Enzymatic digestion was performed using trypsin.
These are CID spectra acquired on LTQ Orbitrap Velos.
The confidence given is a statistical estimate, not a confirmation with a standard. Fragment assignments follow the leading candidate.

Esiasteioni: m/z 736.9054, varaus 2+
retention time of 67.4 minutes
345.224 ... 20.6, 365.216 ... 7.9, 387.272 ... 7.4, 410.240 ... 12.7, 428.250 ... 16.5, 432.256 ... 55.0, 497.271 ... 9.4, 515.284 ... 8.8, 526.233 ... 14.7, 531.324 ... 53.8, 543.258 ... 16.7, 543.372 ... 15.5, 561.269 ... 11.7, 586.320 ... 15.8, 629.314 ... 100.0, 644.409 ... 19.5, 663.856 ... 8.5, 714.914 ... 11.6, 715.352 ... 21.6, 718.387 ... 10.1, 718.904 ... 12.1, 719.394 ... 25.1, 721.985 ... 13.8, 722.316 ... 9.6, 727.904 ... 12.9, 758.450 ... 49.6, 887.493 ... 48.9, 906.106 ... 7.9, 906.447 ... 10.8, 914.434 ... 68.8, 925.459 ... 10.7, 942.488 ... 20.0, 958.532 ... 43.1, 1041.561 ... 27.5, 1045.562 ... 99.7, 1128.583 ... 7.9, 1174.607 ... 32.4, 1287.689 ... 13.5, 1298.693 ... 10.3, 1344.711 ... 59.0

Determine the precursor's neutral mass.
It is 1471.796 Da, since (m/z − 1.00728) × 2 gives that value.

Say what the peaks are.
| m/z | ion |
|---|---|
| 345.22 | y3 |
| 410.24 | b4-H2O |
| 428.25 | b4 |
| 432.26 | y4 |
| 497.27 | b5-H2O |
| 515.28 | b5 |
| 531.32 | y5 |
| 586.32 | b6 |
| 644.41 | y6 |
| 663.86 | y13-H2O 2+ |
| 727.90 | parent-H2O 2+ |
| 758.45 | y7 |
| 887.49 | y8 |
| 925.46 | b9-NH3 |
| 942.49 | b9 |
| 958.53 | y9 |
| 1041.56 | b10 |
| 1045.56 | y10 |
| 1128.58 | b11 |
| 1174.61 | y11 |
| 1287.69 | y12 |
| 1298.69 | b13 |
| 1344.71 | y13 |

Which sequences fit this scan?
KGLESAENIVSGLR
Conf.: near certain
Close rivals: none found